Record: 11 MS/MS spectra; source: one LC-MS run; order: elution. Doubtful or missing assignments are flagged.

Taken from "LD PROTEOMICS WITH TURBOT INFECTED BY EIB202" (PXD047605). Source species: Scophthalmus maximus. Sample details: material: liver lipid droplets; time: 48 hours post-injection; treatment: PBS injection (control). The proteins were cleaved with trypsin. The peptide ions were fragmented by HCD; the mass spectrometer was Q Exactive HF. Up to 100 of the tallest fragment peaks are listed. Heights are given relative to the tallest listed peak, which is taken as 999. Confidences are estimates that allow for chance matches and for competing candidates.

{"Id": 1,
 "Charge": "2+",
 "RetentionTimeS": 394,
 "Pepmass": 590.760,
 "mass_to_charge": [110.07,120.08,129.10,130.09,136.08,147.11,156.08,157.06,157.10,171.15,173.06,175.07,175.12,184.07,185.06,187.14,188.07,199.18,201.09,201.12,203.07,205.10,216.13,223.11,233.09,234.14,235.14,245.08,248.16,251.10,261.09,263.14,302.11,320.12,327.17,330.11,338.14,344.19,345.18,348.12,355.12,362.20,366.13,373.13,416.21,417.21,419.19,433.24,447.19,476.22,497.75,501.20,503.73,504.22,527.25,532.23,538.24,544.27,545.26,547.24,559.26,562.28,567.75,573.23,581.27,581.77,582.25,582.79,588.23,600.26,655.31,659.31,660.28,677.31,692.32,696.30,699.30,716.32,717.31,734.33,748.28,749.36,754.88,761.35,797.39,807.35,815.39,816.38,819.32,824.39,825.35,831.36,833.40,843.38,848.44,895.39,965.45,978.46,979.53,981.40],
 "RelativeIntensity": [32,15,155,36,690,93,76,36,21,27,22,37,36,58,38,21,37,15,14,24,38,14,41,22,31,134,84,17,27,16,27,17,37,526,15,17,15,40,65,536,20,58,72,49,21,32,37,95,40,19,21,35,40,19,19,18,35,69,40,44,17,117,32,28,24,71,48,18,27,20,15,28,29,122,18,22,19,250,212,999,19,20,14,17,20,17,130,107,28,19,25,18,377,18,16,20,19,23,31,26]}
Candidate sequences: unknown
Neutral mass: 1179.505 Da

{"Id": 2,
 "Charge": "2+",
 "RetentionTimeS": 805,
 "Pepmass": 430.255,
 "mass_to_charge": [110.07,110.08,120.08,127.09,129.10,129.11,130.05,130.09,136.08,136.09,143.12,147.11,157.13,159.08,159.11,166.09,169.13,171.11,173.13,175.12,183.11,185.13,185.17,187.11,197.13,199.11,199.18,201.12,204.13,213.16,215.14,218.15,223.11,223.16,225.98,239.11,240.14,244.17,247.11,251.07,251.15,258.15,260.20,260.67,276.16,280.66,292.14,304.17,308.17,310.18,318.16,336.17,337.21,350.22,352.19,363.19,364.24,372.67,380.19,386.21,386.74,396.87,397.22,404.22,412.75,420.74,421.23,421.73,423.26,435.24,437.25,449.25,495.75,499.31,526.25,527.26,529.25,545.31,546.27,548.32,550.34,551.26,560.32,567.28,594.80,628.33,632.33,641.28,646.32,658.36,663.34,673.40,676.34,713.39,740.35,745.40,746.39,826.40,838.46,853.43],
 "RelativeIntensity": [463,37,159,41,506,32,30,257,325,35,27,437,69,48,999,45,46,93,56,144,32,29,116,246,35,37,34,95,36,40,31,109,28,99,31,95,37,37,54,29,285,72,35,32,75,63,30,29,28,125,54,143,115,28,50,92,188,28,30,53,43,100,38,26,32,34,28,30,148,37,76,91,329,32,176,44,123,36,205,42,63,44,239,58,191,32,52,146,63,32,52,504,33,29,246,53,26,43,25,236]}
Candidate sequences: {"SVIHLYK": 0.90}
PTMs: none; Elemental formula: C41H66N10O10; Calculated monoisotopic mass: 858.4963 Da; Bonds covered: 6 of 6; Neutral mass: 858.495 Da
Labelled peaks: 159.11 (a2) | 129.10 (y1-H2O) | 673.40 (y5) | 110.07 (immonium H) | 147.11 (y1) | 136.08 (immonium Y) | 130.09 (y1-NH3) | 187.11 (b2) | 560.32 (y4) | 364.24 (int. IHL) | 423.26 (y3) | 310.18 (y2) | 337.21 (y5^2+) | 437.25 (b4) | 550.34 (b5) | 280.66 (y4^2+) | 386.74 (y6^2+) | 713.39 (b6)
Likely also present: VPTHIVDYSEK/3 at m/z 429.89, with 197.13 (b2) | 276.16 (y2) | 363.19 (y3) | 435.24 (b4) | 526.25 (y4) | 548.32 (b5) | 641.28 (y5) | 740.35 (y6) | 853.43 (y7)

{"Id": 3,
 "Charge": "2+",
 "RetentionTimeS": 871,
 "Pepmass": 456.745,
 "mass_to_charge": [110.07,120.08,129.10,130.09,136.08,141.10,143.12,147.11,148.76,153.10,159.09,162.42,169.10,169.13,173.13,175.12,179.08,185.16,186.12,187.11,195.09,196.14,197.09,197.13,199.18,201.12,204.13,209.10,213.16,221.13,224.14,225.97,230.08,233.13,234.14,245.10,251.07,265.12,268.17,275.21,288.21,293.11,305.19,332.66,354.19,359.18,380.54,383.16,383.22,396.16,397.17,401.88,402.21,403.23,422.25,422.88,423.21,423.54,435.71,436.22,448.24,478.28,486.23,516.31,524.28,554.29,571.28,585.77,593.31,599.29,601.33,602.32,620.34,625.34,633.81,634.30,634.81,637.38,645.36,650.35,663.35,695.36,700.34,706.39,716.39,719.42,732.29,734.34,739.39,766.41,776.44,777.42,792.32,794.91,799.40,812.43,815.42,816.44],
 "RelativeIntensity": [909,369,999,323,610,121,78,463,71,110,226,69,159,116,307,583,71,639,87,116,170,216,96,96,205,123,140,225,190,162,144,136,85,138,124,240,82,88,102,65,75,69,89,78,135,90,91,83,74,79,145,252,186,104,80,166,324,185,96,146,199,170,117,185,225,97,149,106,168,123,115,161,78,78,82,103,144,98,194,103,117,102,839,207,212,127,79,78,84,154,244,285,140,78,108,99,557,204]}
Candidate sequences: {"LVTYMASK": 0.98}
PTMs: none; Elemental formula: C41H69N9O12S; Calculated monoisotopic mass: 911.4786 Da; Bonds covered: 7 of 7; Neutral mass: 911.475 Da
Labelled peaks: 129.10 (y1-H2O) | 700.34 (y6) | 185.16 (a2) | 136.08 (immonium Y) | 147.11 (y1) | 130.09 (y1-NH3) | 213.16 (b2) | 436.22 (y4) | 234.14 (y2) | 599.29 (y5) | 799.40 (y7) | 305.19 (y3) | 396.16 (int. TYM)

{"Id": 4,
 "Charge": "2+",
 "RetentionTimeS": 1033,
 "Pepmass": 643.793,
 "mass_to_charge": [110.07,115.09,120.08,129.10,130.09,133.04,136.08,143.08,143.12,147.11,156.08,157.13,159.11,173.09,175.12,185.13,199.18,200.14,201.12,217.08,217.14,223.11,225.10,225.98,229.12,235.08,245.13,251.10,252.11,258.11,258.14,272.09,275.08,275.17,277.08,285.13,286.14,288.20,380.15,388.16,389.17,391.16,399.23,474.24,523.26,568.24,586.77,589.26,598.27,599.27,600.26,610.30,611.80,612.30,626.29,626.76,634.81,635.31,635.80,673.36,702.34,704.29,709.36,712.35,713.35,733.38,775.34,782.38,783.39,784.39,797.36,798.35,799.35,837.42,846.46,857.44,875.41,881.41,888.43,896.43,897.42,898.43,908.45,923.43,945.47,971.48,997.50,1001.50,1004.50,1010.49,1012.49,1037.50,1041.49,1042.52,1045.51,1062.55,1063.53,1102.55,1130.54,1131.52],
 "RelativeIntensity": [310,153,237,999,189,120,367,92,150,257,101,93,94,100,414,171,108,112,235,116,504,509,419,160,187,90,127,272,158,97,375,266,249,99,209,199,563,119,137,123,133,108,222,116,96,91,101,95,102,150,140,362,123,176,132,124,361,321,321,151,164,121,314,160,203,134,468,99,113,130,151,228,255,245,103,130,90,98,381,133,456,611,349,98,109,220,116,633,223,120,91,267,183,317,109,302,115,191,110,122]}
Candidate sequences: no reliable match
Neutral mass: 1285.571 Da

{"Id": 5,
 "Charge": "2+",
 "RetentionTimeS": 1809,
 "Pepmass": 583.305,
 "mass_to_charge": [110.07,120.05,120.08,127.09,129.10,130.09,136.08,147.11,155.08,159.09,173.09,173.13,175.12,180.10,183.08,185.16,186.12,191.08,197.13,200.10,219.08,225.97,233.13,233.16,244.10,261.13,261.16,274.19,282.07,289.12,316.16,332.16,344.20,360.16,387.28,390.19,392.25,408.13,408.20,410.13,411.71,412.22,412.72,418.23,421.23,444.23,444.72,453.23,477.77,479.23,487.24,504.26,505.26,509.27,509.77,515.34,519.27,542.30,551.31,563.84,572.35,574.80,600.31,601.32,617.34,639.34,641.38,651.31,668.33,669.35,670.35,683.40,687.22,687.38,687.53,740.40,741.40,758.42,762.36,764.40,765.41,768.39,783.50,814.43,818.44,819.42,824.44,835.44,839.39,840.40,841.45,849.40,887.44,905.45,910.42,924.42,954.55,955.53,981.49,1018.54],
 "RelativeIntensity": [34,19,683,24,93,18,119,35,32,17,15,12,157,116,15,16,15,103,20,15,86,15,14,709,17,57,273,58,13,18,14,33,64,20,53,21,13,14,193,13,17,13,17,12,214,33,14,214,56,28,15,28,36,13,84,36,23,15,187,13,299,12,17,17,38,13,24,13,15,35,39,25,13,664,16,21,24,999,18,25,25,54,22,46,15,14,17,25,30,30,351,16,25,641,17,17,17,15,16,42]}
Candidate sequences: unassigned
Neutral mass: 1164.595 Da
Part of the spectrum fits: KFNNLFAAGNYSEAAK/3 at m/z 582.30, with 147.11 (y1) | 418.23 (y4) | 504.26 (b4) | 505.26 (y5) | 617.34 (b5) | 668.33 (y6) | 835.44 (b7) | 839.39 (y8) | 910.42 (y9)

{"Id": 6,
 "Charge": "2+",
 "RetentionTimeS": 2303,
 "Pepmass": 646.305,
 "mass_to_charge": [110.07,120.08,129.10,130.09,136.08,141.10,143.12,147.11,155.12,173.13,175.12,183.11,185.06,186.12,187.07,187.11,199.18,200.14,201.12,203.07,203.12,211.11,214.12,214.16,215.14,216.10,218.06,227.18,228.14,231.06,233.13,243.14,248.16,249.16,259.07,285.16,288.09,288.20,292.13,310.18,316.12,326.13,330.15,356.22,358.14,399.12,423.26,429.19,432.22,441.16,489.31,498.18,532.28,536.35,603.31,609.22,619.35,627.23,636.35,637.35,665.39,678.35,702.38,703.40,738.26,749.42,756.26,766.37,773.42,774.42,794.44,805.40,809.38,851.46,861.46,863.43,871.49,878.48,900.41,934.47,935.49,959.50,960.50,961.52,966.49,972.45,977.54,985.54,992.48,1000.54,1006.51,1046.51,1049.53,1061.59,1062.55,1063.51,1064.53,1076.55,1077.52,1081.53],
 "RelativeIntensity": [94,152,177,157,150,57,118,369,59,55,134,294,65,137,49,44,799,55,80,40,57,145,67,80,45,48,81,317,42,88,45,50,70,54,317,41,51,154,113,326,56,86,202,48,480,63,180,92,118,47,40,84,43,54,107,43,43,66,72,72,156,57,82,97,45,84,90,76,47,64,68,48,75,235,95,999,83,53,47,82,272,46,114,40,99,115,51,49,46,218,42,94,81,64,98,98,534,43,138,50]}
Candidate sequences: {"(pyro)-QVDDGEEIIYK": 0.98}
PTMs: cyclisation to pyroglutamate on the N-terminus; Elemental formula: C57H86N12O22; Calculated monoisotopic mass: 1290.5980 Da; Bonds covered: 9 of 10; Neutral mass: 1290.595 Da
Labelled peaks: 147.11 (y1) | 310.18 (y2) | 183.11 (a2) | 851.46 (y7) | 423.26 (y3) | 129.10 (y1-H2O) | 130.09 (y1-NH3) | 665.39 (y5) | 136.08 (immonium Y) | 211.11 (b2) | 966.49 (y8) | 1063.51 (y9-H2O) | 756.26 (b7) | 326.13 (b3) | 498.18 (b5) | 794.44 (y6) | 627.23 (b6) | 316.12 (int. GEE) | 536.35 (y4) | 288.09 (int. DDG) | 356.22 (int. EII) | 441.16 (b4) | 738.26 (b7-H2O) | 609.22 (b6-H2O)

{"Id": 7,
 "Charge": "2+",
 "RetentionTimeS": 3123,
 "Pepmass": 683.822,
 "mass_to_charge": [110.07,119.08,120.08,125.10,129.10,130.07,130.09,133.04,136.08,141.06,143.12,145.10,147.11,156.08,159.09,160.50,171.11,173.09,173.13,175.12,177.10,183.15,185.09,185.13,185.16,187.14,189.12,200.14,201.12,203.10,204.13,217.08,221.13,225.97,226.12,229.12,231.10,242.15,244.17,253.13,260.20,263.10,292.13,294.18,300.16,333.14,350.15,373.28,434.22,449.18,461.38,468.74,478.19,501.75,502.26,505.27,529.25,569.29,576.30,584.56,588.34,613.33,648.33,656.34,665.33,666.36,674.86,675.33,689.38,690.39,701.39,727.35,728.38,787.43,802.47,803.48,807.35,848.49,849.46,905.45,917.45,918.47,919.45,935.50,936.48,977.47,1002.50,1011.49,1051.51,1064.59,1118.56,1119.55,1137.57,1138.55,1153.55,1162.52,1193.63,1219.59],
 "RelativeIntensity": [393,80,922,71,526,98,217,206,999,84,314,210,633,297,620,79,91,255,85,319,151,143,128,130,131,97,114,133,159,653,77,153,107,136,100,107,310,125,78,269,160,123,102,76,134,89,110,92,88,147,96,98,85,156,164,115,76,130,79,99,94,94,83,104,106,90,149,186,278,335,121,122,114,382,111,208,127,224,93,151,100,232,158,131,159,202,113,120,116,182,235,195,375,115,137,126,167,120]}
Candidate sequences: {"FDWMAQAEQLK": 0.80}
Neutral mass: 1365.629 Da
Labelled peaks: 120.08 (immonium F) | 147.11 (y1) | 159.09 (immonium W) | 129.10 (y1-H2O) | 787.43 (y7) | 918.47 (y8) | 130.09 (y1-NH3) | 260.20 (y2) | 449.18 (b3) | 263.10 (b2) | 1219.59 (y10) | 588.34 (y5)

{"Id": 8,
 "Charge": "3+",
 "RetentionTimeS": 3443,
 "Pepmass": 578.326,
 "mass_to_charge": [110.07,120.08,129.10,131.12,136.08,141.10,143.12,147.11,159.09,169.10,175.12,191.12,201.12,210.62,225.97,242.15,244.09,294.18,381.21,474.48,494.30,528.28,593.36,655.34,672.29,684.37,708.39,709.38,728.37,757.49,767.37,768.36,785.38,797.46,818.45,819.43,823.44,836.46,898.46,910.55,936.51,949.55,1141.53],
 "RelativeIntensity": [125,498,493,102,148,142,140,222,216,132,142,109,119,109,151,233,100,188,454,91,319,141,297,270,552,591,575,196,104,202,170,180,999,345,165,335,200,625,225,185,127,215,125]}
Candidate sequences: {"VKDPSQPAILGVSFFK": 0.90}
PTMs: none; Elemental formula: C82H129N19O22; Calculated monoisotopic mass: 1731.9560 Da; Bonds covered: 7 of 15; Neutral mass: 1731.956 Da
Labelled peaks: 684.37 (y6) | 120.08 (immonium F) | 129.10 (y1-H2O) | 797.46 (y7) | 655.34 (b6) | 147.11 (y1) | 823.44 (b8) | 294.18 (y2) | 910.55 (y8) | 528.28 (y4) | 936.51 (b9)

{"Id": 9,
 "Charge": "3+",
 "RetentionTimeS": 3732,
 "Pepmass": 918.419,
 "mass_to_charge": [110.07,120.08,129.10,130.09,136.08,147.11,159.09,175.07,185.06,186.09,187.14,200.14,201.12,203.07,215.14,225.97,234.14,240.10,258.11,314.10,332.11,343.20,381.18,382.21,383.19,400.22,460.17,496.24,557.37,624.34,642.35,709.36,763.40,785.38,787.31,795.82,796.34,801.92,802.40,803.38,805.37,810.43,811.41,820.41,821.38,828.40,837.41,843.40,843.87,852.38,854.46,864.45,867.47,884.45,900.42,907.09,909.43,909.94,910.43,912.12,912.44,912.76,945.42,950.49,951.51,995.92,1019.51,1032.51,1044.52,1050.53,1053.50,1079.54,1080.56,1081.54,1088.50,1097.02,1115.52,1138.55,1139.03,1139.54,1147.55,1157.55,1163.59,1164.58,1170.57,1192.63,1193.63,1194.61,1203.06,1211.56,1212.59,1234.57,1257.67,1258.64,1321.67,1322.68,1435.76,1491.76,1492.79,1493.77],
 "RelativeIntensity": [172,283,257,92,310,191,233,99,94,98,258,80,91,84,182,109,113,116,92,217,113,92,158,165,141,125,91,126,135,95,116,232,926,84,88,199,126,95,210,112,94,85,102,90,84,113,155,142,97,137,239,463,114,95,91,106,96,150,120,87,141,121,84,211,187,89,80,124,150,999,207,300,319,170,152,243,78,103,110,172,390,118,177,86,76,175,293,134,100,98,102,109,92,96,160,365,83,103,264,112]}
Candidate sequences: unidentified
Neutral mass: 2752.235 Da

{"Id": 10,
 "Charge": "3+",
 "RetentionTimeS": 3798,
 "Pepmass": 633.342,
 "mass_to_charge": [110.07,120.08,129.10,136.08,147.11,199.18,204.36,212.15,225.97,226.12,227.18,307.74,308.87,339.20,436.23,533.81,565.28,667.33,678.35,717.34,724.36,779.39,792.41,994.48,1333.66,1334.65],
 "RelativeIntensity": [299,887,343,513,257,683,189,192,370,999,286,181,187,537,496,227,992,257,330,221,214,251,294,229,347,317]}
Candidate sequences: {"LIPQIPEVDTNIEFNR": 0.90}
PTMs: none; Elemental formula: C85H136N22O27; Calculated monoisotopic mass: 1896.9945 Da; Bonds covered: 6 of 15; Neutral mass: 1897.004 Da
Labelled peaks: 226.12 (int. PQ) | 565.28 (y4) | 120.08 (immonium F) | 199.18 (a2) | 339.20 (int. IPQ) | 436.23 (y3) | 1333.66 (y11) | 678.35 (y5) | 792.41 (y6) | 227.18 (b2) | 667.33 (y11^2+) | 779.39 (y13-NH3^2+)

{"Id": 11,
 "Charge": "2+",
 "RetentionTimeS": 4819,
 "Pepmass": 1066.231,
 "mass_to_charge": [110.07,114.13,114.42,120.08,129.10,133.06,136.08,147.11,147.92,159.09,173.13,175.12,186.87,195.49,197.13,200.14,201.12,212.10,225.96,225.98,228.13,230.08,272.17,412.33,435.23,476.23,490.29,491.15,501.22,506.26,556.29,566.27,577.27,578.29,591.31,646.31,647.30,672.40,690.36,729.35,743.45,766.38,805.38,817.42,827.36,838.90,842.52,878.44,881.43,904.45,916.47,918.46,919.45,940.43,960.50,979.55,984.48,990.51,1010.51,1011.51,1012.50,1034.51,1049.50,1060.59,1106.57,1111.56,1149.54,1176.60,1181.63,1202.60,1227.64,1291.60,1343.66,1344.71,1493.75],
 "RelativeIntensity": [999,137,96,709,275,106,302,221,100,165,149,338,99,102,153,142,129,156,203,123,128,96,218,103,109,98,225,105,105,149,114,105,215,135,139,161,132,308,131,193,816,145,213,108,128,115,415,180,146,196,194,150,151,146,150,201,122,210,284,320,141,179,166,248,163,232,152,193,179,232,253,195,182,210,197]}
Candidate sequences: unknown
Neutral mass: 2130.447 Da